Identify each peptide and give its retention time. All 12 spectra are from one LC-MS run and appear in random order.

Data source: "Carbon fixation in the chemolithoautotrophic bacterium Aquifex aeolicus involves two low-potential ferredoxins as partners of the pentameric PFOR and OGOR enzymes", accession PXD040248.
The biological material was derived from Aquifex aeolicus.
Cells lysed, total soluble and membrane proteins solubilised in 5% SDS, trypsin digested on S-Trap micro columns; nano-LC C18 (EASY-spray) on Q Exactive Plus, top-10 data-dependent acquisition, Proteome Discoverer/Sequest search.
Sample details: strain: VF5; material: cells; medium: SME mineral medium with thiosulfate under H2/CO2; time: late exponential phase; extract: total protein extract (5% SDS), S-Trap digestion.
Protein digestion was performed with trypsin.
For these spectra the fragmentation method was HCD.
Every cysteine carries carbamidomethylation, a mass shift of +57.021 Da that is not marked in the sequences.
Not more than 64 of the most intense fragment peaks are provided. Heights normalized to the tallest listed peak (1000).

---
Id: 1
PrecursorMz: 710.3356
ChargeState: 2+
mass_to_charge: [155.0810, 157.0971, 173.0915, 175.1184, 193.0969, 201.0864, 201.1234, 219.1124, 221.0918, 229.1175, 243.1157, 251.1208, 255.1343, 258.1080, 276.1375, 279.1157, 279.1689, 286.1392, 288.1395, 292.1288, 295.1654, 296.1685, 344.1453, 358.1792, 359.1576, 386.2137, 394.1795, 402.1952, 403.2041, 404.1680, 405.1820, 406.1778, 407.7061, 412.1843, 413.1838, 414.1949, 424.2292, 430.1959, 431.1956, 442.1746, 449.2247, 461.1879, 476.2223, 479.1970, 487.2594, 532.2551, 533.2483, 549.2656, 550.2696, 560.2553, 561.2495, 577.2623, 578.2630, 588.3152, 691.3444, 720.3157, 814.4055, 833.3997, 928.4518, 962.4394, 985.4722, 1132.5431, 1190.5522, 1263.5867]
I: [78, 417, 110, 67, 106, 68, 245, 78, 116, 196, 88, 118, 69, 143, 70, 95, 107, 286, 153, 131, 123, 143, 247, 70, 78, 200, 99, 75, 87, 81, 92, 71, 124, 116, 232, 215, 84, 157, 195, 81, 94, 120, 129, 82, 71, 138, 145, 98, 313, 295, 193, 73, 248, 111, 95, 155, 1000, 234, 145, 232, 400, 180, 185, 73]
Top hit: GVMFGNPETTPGGR
Confidence: almost certain
Could also be: none found
Matched peaks: {"y8": 814.4055, "b2": 157.0971, "y10": 985.4722, "y4": 386.2137, "y11": 1132.5431, "b3": 288.1395, "y9": 928.4518, "y8^2": 407.7061, "y6": 588.3152, "y12": 1263.5867, "y5": 487.2594, "y1": 175.1184}
Elution time: 80.9 minutes

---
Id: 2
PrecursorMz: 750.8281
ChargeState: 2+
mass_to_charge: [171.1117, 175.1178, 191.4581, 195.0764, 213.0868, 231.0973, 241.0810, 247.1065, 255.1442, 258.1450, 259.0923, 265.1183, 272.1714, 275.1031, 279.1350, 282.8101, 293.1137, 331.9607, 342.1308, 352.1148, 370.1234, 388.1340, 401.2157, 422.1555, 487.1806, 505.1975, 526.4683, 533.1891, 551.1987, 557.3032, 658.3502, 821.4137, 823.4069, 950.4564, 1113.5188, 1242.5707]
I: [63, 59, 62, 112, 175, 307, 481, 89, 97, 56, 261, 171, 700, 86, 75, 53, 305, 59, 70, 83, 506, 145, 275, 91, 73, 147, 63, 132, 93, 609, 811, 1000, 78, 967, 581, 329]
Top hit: EEEYEYTGVEPR
Confidence: almost certain
Could also be: none found
Matched peaks: {"y7": 821.4137, "y8": 950.4564, "y6": 658.3502, "y2": 272.1714, "y5": 557.3032, "y9": 1113.5188, "b3-18": 370.1234, "b2-18": 241.0810, "y10": 1242.5707, "a2": 231.0973, "int. EY": 293.1137, "y3": 401.2157, "b2": 259.0923, "int. YT": 265.1183, "b3": 388.1340, "b4-18": 533.1891, "y2-17": 255.1442, "b4": 551.1987, "int. EEY": 422.1555, "int. YT-18": 247.1065, "int. EY-18": 275.1031, "y1": 175.1178, "int. TGV": 258.1450}
Elution time: 74.9 minutes

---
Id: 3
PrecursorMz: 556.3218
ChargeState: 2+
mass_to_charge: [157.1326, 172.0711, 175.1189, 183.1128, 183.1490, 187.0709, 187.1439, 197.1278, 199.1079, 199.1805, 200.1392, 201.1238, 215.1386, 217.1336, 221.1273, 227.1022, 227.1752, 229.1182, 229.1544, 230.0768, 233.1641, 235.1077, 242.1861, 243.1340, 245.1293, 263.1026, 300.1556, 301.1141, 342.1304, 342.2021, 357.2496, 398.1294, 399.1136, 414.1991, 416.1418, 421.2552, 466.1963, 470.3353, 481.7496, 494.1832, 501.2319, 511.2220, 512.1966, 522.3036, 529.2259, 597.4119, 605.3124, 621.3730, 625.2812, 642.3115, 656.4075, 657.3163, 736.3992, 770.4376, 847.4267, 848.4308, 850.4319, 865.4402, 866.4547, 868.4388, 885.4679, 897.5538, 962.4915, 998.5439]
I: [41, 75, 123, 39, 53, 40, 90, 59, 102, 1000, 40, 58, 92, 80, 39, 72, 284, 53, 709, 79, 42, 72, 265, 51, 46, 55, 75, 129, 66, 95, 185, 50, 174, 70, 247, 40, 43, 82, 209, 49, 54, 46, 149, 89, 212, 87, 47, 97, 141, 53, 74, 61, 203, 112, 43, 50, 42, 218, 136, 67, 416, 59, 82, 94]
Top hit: LLDNGELKPL
Confidence: almost certain
Could also be: none found
Matched peaks: {"a2": 199.1805, "y2": 229.1544, "y8": 885.4679, "b2": 227.1752, "int. LK": 242.1861, "int. DNGE": 416.1418, "y3": 357.2496, "b6-17": 625.2812, "b8-17": 866.4547, "int. NGE": 301.1141, "y7": 770.4376, "b3": 342.2021, "y9": 998.5439, "int. EL-28": 215.1386, "y4": 470.3353, "int. DN": 230.0768, "int. NG": 172.0711, "int. GEL": 300.1556, "y6": 656.4075, "int. NGEL": 414.1991, "y8-17": 868.4388, "int. LD-28": 201.1238, "b6": 642.3115, "int. LD": 229.1182, "int. EL": 243.1340, "int. GE": 187.0709}
Elution time: 102.3 minutes

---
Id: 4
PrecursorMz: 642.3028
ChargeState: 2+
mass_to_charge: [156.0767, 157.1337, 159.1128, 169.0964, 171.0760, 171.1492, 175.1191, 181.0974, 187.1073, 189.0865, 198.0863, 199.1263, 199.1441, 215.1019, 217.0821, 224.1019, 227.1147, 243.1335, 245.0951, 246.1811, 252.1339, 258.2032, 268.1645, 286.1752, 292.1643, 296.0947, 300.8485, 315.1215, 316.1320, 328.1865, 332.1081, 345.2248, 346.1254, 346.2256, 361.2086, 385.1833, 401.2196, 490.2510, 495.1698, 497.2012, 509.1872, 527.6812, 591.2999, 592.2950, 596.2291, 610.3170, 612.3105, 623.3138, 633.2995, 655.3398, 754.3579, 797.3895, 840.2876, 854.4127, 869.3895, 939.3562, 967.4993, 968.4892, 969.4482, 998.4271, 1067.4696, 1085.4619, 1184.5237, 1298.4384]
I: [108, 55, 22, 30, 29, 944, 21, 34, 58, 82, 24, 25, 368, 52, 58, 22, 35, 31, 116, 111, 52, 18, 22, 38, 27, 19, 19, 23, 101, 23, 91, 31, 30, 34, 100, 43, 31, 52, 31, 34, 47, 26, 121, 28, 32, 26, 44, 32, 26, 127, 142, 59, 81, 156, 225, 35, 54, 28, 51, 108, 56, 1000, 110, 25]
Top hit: VVSEDYTEDVK
Confidence: almost certain
Could also be: none found
Matched peaks: {"y9": 1085.4619, "a2": 171.1492, "b2": 199.1441, "y7": 869.3895, "y6": 754.3579, "y5": 591.2999, "y2": 246.1811, "y10": 1184.5237, "y8": 998.4271, "y3": 361.2086, "int. SED": 332.1081, "int. SE-28": 189.0865, "int. VS": 187.1073, "int. SE": 217.0821, "int. DV": 215.1019, "y4": 490.2510, "int. EDYT": 509.1872, "b3": 286.1752, "int. SEDY": 495.1698, "int. TED": 346.1254, "int. VS-18": 169.0964, "precursor-18^2": 633.2995, "int. VS-28": 159.1128, "b3-18": 268.1645}
Elution time: 60.6 minutes

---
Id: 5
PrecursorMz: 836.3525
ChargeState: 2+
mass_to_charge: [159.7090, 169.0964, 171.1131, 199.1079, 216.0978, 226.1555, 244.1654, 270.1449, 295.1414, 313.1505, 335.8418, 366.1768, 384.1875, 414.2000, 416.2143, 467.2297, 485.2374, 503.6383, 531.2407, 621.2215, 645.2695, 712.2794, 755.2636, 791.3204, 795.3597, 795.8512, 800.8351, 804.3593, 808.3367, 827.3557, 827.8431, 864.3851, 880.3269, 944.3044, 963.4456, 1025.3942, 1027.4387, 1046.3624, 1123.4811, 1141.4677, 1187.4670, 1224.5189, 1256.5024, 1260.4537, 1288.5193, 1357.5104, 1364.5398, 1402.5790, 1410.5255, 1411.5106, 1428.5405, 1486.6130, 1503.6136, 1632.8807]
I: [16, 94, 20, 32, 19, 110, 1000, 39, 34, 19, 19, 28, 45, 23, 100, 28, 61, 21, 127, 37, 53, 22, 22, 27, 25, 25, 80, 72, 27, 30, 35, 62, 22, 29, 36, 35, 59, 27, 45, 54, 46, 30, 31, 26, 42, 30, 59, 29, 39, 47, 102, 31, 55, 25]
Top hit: APTNTCYSM[+15.9949]VN[+0.9840]GDPK
Confidence: almost certain
Could also be: none found
Matched peaks: {"y2": 244.1654, "y5": 531.2407, "y2-18": 226.1555, "b13": 1428.5405, "y4": 416.2143, "b2": 169.0964, "y14^2": 800.8351, "precursor-64^2": 804.3593, "y8": 864.3851, "b5": 485.2374, "y9": 1027.4387, "b13-64": 1364.5398, "y13": 1503.6136, "b10": 1141.4677, "b6": 645.2695, "b13-17": 1411.5106, "y10": 1187.4670, "b4": 384.1875, "y11": 1288.5193, "b3": 270.1449, "b13-18": 1410.5255, "y9-64": 963.4456, "precursor-17^2": 827.8431, "int. PTN-18": 295.1414, "int. PT": 199.1079, "b11": 1256.5024, "y11-64": 1224.5189, "precursor-18^2": 827.3557, "y12": 1402.5790, "b5-18": 467.2297, "b4-18": 366.1768, "b7": 808.3367, "int. PTNT": 414.2000, "int. PT-28": 171.1131, "int. PTN": 313.1505, "int. TN": 216.0978}
Elution time: 59.0 minutes

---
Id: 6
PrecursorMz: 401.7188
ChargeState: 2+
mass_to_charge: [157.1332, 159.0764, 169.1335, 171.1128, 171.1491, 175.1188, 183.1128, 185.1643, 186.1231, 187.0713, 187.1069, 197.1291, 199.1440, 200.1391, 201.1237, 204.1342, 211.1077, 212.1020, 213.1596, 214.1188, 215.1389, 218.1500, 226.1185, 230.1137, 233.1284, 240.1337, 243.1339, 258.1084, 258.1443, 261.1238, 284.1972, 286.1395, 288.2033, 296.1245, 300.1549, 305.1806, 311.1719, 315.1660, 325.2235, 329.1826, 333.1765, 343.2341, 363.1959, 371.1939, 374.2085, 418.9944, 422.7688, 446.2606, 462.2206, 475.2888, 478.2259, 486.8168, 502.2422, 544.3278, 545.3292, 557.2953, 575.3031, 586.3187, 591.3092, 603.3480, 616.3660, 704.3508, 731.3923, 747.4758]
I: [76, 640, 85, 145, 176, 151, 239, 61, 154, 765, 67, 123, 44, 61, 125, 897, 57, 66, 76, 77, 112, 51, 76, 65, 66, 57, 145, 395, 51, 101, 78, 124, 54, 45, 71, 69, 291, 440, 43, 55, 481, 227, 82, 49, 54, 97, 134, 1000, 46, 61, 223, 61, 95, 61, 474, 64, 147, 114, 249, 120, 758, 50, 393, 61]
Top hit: ADAVLEGK
Confidence: almost certain
Could also be: none found
Matched peaks: {"y4": 446.2606, "y2": 204.1342, "b2": 187.0713, "y6": 616.3660, "a2": 159.0764, "y3": 333.1765, "y5": 545.3292, "y3-18": 315.1660, "b3": 258.1084, "y7": 731.3923, "y2-18": 186.1231, "int. AV": 171.1128, "int. LE": 243.1339, "int. DAV": 286.1395, "int. LE-28": 215.1389, "int. AVL": 284.1972, "int. VL": 213.1596, "int. LEG": 300.1549, "y2-17": 187.1069, "a3": 230.1137, "int. VL-28": 185.1643}
Elution time: 27.4 minutes

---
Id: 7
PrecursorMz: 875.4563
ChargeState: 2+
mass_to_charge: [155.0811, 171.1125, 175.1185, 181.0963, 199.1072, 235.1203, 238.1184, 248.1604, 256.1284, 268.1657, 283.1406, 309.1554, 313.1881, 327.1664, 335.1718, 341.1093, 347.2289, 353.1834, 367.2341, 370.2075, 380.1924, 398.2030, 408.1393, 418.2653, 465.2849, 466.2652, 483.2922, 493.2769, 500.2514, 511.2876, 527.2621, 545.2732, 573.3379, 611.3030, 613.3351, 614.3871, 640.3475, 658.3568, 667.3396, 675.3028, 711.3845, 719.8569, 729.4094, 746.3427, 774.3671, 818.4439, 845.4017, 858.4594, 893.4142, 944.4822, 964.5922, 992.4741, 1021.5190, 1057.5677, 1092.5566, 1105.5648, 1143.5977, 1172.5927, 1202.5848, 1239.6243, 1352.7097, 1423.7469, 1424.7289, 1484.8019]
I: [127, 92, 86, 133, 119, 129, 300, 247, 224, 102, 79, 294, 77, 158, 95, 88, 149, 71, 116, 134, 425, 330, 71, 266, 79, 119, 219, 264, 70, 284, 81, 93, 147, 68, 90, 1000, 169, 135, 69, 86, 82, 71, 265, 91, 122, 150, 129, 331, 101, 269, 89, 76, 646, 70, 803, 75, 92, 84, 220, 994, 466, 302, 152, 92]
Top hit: GPTAALFAYEDPVAVTK
Confidence: almost certain
Could also be: none found
Matched peaks: {"y6": 614.3871, "y11": 1239.6243, "y10": 1092.5566, "y12": 1352.7097, "b5-18": 380.1924, "y8": 858.4594, "b5": 398.2030, "y13": 1423.7469, "b3-18": 238.1184, "b4-18": 309.1554, "b6": 511.2876, "y4": 418.2653, "y7": 729.4094, "b6-18": 493.2769, "y2": 248.1604, "b3": 256.1284, "a6": 483.2922, "b7-18": 640.3475, "b4": 327.1664, "y3": 347.2289, "b7": 658.3568, "a5": 370.2075, "int. PT-18": 181.0963, "b2": 155.0811, "int. PT": 199.1072, "int. PVAV": 367.2341, "int. PVA": 268.1657, "int. VA": 171.1125, "b8-18": 711.3845, "int. YED": 408.1393}
Elution time: 128.9 minutes

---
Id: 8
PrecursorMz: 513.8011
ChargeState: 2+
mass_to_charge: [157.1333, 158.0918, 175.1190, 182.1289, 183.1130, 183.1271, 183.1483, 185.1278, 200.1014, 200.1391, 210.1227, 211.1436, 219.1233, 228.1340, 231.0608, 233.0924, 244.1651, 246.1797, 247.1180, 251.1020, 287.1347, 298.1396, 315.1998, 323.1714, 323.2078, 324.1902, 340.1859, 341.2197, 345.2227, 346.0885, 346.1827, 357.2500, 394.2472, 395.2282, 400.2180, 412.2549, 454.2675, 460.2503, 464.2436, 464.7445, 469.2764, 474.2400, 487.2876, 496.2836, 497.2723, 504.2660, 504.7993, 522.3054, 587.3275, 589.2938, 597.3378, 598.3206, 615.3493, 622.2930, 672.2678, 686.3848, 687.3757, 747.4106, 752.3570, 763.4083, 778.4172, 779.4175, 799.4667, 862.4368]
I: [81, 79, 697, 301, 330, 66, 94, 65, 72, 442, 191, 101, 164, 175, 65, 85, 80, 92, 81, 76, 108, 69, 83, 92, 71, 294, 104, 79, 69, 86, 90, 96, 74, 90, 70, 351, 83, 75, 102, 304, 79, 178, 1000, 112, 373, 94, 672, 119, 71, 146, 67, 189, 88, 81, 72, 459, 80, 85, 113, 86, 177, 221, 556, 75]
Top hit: QVLAQPGSVK
Confidence: almost certain
Could also be: none found
Matched peaks: {"y5": 487.2876, "precursor-18^2": 504.7993, "y8": 799.4667, "y7": 686.3848, "a2": 200.1391, "b4": 412.2549, "b3-17": 324.1902, "b2-18": 210.1227, "y6-17": 598.3206, "b2": 228.1340, "b5-18": 522.3054, "y2": 246.1797, "b4-17": 395.2282, "y6": 615.3493, "b8-18": 763.4083, "y3-18": 315.1998, "int. LA-28": 157.1333, "y5-18": 469.2764, "b3": 341.2197, "b4-18": 394.2472, "int. AQ": 200.1014, "b3-18": 323.2078, "y6-18": 597.3378, "int. LA": 185.1278}
Elution time: 44.3 minutes

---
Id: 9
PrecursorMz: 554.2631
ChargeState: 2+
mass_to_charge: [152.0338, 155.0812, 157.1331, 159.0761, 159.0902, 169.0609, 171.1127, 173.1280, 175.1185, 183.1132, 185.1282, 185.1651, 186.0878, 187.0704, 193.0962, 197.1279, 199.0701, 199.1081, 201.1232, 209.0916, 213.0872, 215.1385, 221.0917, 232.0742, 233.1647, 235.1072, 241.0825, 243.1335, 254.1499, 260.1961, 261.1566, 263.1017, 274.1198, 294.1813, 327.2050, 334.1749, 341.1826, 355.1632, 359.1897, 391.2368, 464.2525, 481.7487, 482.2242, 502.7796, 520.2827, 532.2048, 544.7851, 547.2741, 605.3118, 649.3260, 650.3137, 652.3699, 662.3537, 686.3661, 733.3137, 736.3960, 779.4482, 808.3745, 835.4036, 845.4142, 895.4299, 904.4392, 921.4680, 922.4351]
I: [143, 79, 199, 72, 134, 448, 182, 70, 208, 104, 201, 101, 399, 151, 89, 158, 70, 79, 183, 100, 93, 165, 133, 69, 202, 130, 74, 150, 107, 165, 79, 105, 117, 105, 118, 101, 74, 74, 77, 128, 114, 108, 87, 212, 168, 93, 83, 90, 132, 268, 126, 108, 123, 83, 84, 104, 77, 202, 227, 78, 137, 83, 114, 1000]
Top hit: GQSWEEMLK
Confidence: almost certain
Could also be: none found
Matched peaks: {"y7": 922.4351, "b2-17": 169.0609, "b2": 186.0878, "y5": 649.3260, "y6": 835.4036, "y4": 520.2827, "y2": 260.1961, "Imm-W": 159.0902, "y3": 391.2368, "int. SWEE": 532.2048, "y7-18": 904.4392}
Elution time: 101.8 minutes

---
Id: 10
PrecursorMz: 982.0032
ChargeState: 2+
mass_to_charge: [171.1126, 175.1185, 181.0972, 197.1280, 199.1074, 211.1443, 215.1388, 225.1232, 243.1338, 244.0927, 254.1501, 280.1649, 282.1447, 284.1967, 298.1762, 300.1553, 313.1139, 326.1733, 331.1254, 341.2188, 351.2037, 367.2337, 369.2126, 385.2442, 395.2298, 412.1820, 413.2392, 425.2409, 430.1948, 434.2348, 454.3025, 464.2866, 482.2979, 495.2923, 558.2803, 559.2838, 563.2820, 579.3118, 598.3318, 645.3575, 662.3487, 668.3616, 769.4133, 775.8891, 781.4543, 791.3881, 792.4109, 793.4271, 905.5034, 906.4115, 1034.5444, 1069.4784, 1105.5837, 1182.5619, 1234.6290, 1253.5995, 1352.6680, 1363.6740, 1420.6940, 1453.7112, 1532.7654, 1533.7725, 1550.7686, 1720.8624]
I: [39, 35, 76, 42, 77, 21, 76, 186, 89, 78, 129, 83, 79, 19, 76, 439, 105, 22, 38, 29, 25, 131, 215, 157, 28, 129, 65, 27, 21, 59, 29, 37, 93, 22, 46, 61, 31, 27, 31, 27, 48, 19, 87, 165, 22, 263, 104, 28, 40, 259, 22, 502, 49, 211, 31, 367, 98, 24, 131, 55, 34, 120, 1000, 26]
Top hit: ELGIPTVAIYN[+0.9840]EVESTAR
Confidence: almost certain
Could also be: none found
Matched peaks: {"y14": 1550.7686, "y9": 1069.4784, "b3": 300.1553, "y11": 1253.5995, "y7": 791.3881, "y8": 906.4115, "int. GIPT": 369.2126, "y10": 1182.5619, "b2-18": 225.1232, "y14^2": 775.8891, "a4": 385.2442, "y12": 1352.6680, "int. PTVAI": 482.2979, "b2": 243.1338, "int. PTV-18": 280.1649, "b3-18": 282.1447, "int. PT": 199.1074, "a2": 215.1388, "int. PT-18": 181.0972, "int. PTV": 298.1762, "b4": 413.2392, "y4": 434.2348, "y13": 1453.7112, "y6": 662.3487, "int. LG": 171.1126, "y1": 175.1185, "y14-18": 1532.7654, "y5": 563.2820, "b4-18": 395.2298, "int. PTVAIY": 645.3575, "y16": 1720.8624, "int. IP": 211.1443, "int. LGI": 284.1967}
Elution time: 130.9 minutes

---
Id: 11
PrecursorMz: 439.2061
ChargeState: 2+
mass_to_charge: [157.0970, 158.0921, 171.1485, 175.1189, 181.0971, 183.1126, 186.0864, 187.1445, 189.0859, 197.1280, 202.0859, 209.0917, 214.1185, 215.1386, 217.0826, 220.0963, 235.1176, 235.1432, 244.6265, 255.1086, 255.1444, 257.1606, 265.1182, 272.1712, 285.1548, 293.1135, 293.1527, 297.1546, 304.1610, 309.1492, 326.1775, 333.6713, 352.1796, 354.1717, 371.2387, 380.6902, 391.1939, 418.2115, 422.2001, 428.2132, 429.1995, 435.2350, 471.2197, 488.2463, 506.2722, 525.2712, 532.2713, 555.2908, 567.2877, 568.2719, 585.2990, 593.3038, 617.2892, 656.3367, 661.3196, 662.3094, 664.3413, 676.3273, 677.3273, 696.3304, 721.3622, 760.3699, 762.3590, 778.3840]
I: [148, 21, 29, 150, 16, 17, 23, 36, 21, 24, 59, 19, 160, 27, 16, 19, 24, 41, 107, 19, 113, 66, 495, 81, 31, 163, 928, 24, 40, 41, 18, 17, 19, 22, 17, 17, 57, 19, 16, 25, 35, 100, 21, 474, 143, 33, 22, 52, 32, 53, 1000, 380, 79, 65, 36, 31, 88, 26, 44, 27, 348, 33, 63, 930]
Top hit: YEPPSER
Confidence: almost certain
Could also be: none found
Matched peaks: {"y5": 585.2990, "y5^2": 293.1527, "a2": 265.1182, "y4": 488.2463, "b2": 293.1135, "y1": 175.1189, "y4^2": 244.6265, "y3": 391.1939, "y5-17": 568.2719, "y2": 304.1610, "y5-18": 567.2877, "y6-18": 696.3304, "y4-17": 471.2197, "int. SE-28": 189.0859, "y1-17": 158.0921, "int. SE": 217.0826}
Elution time: 28.5 minutes

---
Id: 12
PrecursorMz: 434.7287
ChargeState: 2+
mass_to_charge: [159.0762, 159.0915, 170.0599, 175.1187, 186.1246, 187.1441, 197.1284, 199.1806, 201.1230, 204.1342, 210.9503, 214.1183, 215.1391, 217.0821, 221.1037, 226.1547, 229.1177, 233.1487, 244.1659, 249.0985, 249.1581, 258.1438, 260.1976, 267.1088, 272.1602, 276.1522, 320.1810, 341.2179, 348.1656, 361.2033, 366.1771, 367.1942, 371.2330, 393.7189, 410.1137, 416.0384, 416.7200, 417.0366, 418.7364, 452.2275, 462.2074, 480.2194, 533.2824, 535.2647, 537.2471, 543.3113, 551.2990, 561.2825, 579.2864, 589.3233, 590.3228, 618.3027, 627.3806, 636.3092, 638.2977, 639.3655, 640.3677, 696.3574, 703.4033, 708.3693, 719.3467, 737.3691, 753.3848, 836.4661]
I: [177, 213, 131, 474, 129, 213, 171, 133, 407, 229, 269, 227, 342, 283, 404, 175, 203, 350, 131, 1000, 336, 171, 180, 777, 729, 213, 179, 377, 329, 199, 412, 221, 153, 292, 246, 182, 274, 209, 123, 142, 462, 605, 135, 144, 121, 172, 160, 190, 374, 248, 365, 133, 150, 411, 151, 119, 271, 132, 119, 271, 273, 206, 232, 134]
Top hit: EHVNVGTI
Confidence: almost certain
Could also be: none found
Matched peaks: {"b2-18": 249.0985, "b2": 267.1088, "y3-18": 272.1602, "b4": 480.2194, "b4-18": 462.2074, "b3": 366.1771, "b6": 636.3092, "b5": 579.2864, "y2": 233.1487, "y2-18": 215.1391, "b3-18": 348.1656, "b7-18": 719.3467, "int. VN": 214.1183, "y7-18^2": 361.2033, "b5-18": 561.2825, "int. GT": 159.0762, "int. VGT": 258.1438, "a4": 452.2275, "b6-18": 618.3027, "int. VN-28": 186.1246}
Elution time: 53.8 minutes